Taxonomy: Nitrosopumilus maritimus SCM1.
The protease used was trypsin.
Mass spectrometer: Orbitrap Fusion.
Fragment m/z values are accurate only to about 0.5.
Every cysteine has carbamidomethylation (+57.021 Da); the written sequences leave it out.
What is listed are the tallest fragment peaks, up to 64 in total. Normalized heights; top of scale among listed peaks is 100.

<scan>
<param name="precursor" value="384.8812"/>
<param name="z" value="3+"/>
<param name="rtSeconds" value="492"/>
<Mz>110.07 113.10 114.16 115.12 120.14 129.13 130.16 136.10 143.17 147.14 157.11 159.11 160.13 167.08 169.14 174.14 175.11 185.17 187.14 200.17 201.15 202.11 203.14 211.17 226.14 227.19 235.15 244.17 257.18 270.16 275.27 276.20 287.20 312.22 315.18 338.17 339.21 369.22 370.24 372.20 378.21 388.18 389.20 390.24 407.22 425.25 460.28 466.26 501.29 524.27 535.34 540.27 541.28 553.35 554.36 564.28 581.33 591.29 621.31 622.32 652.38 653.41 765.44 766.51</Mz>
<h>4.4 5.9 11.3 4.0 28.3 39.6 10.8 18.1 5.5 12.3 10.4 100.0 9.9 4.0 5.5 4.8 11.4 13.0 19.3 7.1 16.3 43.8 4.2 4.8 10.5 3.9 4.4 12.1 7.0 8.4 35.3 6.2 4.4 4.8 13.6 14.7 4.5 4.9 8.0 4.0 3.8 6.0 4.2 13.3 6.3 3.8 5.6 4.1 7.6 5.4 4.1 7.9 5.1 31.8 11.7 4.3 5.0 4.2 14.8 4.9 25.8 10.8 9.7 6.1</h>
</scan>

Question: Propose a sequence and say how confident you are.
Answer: SVSNIVYDKK
Certainty: 99%
Not ruled out: none close

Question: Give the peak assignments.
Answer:
  129.13 y1-H2O
  136.10 immonium Y
  147.14 y1
  159.11 a2
  169.14 b2-H2O
  187.14 b2
  275.27 y2
  370.24 b4-H2O
  372.20 y3-H2O
  388.18 b4
  390.24 y3
  501.29 b5
  535.34 y4-H2O
  553.35 y4
  554.36 y4 iso1
  652.38 y5
  653.41 y5 iso1
  765.44 y6
  766.51 y6 iso1